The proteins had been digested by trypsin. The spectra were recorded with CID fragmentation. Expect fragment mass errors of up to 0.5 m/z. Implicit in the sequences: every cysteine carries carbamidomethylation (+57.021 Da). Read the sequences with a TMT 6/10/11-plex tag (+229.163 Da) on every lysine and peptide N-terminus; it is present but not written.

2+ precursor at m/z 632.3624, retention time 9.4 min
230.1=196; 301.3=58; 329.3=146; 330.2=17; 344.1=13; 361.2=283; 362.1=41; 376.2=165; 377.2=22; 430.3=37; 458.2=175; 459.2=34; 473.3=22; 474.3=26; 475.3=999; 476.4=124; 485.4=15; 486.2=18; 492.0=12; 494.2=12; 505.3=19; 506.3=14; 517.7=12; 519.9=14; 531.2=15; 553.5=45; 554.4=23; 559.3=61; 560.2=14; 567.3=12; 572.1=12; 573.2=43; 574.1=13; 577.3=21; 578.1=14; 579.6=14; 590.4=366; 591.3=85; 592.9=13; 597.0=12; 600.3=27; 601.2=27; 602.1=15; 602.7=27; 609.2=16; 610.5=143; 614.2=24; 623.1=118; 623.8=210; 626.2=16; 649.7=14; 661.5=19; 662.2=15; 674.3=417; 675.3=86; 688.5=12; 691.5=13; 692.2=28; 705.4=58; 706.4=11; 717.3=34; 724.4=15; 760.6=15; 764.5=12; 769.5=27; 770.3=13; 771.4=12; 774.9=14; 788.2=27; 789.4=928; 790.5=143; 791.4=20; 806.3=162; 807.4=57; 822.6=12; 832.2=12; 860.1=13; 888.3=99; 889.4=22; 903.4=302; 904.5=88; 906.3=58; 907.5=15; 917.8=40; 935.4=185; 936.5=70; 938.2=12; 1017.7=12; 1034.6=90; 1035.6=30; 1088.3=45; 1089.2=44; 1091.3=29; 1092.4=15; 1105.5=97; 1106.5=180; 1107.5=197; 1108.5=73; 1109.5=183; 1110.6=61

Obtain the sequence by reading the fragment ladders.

Precursor at m/z 632.3624 and 2+, hence neutral mass 1262.710 Da.

Beginning at water plus a proton (19.018), read the y ions from the C-terminus:
y1 376.2: +357.2 = K(+229.16)
y2 475.3: +99.1 = V
y3 590.4: +115.1 = D
y4 705.4: +115.0 = D
y5 806.3: +100.9 = T
y6 935.4: +129.1 = E
Spacing between the final y ion and MH+: 328.3 = V with the terminal +229.16

b series | from N-terminus | start H+ (1.007):
b1 329.3: +328.3 = V with the terminal +229.16
b2 458.2: +128.9 = E
b3 559.3: +101.1 = T
b4 674.3: +115.0 = D
b5 789.4: +115.1 = D
b6 888.3: +98.9 = V
The last b ion falls 357.4 short of MH+ minus water, which corresponds to K(+229.16)

Calculated mass 1262.712 Da; matched peptide VETDDVK.

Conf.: confident
Peak assignments: {"475.3": "y2", "789.4": "b5", "674.3": "b4", "590.4": "y3", "935.4": "y6", "458.2": "b2", "376.2": "y1", "806.3": "y5", "329.3": "b1", "790.5": "b5 iso1", "476.4": "y2 iso1", "623.1": "parent-H2O(2+)", "888.3": "b6", "675.3": "b4 iso1", "591.3": "y3 iso1", "936.5": "y6 iso1", "559.3": "b3", "301.3": "a1", "705.4": "y4", "807.4": "y5 iso1", "573.2": "y3-NH3", "430.3": "a2", "459.2": "b2 iso1", "889.4": "b6 iso1", "377.2": "y1 iso1", "560.2": "b3 iso1", "574.1": "y3-NH3 iso1", "706.4": "y4 iso1"}